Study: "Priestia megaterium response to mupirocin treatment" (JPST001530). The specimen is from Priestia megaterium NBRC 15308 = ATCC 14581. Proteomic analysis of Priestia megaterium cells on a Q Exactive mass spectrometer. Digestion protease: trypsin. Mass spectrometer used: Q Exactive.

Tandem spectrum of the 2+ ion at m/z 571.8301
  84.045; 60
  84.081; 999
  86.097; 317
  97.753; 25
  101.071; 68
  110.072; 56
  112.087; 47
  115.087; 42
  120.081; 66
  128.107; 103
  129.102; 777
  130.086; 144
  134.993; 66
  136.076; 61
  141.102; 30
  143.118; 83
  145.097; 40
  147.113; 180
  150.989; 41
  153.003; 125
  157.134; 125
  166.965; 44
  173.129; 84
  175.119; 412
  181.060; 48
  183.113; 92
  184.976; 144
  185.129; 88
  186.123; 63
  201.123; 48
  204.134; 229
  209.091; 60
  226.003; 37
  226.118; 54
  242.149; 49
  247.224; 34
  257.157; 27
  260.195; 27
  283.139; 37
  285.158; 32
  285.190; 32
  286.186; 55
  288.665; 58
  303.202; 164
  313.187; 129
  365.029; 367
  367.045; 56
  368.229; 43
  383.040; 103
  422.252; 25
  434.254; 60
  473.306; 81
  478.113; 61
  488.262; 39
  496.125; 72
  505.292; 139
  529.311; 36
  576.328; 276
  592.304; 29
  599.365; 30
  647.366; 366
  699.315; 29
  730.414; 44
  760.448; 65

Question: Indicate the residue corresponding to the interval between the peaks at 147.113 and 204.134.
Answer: The gap equals 57.021 and corresponds to glycine (G), which has a residue mass of 57.021.

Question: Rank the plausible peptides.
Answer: KNGLAADGIVGK, very high

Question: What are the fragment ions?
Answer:
84.081	imm(K-NH3)
129.102	y1-H2O
86.097	imm(L/I)
204.134	y2
147.113	y1
303.202	y3
130.086	y1-NH3
473.306	y5
186.123	y2-H2O
226.118	b2-NH3
730.414	y8
283.139	b3-NH3
285.190	y3-H2O
422.252	y9++

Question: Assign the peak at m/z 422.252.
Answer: The ion y9++ gives the peak at m/z 422.252; it corresponds to the last 9 residues (LAADGIVGK), charge 2+.

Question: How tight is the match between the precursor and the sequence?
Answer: Theoretical m/z = 571.8300, thus error = +0.1 ppm.